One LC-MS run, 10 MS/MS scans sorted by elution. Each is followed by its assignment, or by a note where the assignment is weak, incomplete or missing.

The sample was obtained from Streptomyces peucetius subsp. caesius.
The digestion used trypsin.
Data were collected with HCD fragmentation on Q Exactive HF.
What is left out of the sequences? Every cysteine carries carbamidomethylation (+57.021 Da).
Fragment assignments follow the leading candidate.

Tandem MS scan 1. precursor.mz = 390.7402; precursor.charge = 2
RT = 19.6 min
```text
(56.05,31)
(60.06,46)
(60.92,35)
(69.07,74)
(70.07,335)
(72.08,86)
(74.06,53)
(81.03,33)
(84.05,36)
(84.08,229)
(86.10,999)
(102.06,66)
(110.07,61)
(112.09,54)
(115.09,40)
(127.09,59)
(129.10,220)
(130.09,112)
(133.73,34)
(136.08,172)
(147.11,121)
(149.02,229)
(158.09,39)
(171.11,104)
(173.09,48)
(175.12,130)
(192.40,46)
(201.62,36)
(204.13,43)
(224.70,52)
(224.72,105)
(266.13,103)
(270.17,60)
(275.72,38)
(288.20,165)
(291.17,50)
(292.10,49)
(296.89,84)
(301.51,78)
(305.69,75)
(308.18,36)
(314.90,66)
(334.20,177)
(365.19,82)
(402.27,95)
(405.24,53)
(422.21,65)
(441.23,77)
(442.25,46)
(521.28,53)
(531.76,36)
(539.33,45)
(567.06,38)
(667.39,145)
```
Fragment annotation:
147.11,y1
402.27,y4
539.33,y5
270.17,y5^2+
305.69,y6^2+
667.39,y7
334.20,y7^2+
171.11,b2
129.10,y1-H2O
130.09,y1-NH3
266.13,internal GAH
365.19,internal GAHV
72.08,V immonium
84.08,K-NH3 immonium
86.10,L/I immonium
110.07,H immonium
Likeliest peptide: IGAHVGVK
Estimated confidence: 80%
Alternative assignments: none

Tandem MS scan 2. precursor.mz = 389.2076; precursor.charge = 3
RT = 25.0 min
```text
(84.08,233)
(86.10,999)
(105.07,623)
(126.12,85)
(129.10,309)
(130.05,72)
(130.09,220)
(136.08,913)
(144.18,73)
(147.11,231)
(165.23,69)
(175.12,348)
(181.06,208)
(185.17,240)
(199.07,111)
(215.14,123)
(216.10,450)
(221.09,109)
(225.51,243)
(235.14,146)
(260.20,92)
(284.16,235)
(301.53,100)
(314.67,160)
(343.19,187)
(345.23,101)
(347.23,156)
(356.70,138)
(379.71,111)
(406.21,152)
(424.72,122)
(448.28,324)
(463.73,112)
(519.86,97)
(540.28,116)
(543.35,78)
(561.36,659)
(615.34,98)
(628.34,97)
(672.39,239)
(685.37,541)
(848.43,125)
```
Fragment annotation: no assignments
Likeliest peptide: no confident match

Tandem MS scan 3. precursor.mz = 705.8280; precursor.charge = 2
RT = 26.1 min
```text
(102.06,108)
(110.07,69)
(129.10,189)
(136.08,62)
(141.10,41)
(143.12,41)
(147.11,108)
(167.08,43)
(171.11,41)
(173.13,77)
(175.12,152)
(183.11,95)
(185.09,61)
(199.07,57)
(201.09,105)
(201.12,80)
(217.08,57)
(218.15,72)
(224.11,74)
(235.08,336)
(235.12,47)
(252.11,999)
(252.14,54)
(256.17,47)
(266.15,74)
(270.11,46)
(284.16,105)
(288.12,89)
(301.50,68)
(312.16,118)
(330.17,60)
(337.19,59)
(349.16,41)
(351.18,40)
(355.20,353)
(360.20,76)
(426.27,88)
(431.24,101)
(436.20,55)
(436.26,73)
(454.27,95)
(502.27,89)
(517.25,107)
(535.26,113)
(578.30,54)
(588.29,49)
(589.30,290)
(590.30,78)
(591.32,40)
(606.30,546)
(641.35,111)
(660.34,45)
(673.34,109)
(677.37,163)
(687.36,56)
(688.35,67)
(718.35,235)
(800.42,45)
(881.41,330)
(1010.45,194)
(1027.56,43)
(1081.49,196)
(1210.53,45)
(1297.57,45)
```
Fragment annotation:
175.12,y1
881.41,y7
1010.45,y8
1081.49,y9
1297.57,y11
330.17,b3
312.16,b3-H2O
201.12,a2
102.06,E immonium
Likeliest peptide: LDTAEDLDDFTR
Estimated confidence: 70%
Alternative assignments: none

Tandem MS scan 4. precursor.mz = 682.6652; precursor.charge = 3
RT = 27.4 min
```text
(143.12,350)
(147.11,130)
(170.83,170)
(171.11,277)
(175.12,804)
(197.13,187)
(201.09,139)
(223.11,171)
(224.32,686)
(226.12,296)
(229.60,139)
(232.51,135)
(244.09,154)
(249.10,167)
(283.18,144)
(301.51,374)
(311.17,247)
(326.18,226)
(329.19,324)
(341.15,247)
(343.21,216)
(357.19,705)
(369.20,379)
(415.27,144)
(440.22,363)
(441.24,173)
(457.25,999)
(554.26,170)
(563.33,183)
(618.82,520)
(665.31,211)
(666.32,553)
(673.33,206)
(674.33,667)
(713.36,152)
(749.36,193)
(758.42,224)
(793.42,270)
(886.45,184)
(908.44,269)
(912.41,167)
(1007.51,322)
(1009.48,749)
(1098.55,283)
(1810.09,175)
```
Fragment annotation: no assignments
Likeliest peptide: unassigned

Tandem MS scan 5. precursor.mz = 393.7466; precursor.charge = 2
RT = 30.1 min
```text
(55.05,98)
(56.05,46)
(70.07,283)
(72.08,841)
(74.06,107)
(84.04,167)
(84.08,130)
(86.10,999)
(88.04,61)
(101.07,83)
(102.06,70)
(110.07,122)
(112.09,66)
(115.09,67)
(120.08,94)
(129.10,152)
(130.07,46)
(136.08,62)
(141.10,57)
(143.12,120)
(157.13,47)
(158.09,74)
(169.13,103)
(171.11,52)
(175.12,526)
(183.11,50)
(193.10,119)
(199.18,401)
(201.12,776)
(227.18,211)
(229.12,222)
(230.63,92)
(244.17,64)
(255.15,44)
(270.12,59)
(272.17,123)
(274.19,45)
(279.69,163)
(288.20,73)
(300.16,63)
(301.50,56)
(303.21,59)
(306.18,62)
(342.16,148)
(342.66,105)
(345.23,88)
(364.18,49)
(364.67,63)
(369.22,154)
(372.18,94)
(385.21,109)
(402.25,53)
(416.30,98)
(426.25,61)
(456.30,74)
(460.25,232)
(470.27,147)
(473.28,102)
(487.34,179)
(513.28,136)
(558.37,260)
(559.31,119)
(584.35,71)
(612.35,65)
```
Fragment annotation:
175.12,y1
303.21,y2
416.30,y3
487.34,y4
244.17,y4^2+
558.37,y5
279.69,y5^2+
229.12,b2
300.16,b3
158.09,y1-NH3
102.06,a1
201.12,a2
143.12,internal VA-CO
171.11,internal VA
72.08,V immonium
84.04,E-H2O immonium
84.08,K-NH3 immonium
86.10,L/I immonium
112.09,R-NH3 immonium
Likeliest peptide: EVAALKR
Estimated confidence: 70%
Alternative assignments: none

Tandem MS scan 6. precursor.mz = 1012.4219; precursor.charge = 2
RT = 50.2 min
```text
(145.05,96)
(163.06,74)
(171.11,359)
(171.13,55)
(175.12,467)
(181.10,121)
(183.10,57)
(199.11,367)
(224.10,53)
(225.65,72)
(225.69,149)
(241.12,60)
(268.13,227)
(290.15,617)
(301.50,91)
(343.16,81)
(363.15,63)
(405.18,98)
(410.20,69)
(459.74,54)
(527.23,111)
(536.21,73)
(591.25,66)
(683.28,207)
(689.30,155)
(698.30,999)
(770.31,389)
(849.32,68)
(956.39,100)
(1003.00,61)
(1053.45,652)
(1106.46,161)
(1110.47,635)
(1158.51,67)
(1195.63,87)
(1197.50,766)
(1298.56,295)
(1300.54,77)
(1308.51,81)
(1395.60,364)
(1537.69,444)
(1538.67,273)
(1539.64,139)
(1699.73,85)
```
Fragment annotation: no assignments
Likeliest peptide: unassigned

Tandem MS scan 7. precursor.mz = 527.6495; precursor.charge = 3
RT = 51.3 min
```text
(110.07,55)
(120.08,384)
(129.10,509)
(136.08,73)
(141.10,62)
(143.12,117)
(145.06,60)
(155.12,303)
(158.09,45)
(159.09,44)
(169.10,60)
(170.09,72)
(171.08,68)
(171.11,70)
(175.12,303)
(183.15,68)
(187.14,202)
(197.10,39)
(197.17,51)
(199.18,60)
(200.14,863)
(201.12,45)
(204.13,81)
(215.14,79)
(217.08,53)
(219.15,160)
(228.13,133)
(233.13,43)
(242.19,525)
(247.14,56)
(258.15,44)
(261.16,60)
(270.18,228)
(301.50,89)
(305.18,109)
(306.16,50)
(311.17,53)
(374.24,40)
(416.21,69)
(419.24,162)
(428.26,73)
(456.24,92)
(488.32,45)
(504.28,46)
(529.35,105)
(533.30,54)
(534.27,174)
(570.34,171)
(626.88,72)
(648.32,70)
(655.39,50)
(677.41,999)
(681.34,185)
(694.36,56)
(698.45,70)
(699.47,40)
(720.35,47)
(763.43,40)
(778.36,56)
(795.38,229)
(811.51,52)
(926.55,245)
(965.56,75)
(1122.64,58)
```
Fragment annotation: no assignments
Likeliest peptide: unassigned
Part of the spectrum fits: SGLNFDIMR (2+, m/z 526.76): b2 145.06, y1 175.12, b3 258.15, y2 306.16, y3 419.24, y4 534.27, y5 681.34, y6 795.38

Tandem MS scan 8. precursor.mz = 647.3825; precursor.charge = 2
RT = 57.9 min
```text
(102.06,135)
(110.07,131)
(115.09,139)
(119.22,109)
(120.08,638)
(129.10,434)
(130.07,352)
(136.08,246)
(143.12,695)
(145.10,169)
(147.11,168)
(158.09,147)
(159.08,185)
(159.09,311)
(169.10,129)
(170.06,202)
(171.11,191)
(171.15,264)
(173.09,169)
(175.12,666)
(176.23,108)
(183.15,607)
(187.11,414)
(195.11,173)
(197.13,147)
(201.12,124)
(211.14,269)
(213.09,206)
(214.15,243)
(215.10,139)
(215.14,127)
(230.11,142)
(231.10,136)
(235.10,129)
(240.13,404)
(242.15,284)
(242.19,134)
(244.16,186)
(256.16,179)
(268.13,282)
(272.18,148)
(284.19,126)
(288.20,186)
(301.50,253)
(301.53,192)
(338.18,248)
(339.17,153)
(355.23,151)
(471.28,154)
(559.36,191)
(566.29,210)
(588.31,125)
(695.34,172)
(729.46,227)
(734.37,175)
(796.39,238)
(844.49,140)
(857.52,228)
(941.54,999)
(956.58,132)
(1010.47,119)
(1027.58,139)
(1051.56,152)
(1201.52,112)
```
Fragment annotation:
175.12,y1
288.20,y2
559.36,y5
729.46,y7
844.49,y8
941.54,y9
471.28,y9^2+
240.13,b3
158.09,y1-NH3
115.09,a2
Likeliest peptide: AAPLPDAVTGLLR
Estimated confidence: 95%
Alternative assignments: none

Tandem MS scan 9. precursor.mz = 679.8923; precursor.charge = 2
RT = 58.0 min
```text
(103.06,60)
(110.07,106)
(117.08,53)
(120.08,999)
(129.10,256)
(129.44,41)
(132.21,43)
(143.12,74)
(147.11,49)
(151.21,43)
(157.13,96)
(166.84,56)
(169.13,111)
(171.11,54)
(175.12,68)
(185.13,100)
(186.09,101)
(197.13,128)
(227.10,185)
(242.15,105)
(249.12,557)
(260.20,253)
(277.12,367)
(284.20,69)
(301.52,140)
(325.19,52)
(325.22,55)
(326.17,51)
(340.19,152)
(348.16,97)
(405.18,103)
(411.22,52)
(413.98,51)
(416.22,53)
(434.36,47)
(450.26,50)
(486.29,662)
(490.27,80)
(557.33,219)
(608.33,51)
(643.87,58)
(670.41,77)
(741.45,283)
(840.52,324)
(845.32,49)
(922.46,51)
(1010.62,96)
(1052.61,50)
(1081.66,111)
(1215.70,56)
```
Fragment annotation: no assignments
Likeliest peptide: unassigned

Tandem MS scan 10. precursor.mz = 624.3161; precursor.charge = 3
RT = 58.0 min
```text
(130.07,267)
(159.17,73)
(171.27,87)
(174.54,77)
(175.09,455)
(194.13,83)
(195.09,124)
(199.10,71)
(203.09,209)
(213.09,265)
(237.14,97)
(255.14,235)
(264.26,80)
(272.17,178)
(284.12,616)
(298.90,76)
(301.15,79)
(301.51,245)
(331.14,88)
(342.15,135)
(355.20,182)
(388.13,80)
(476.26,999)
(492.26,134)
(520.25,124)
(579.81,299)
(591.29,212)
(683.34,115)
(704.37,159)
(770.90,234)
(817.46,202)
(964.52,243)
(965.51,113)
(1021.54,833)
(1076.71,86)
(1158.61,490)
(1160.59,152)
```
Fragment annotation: no assignments
Likeliest peptide: unknown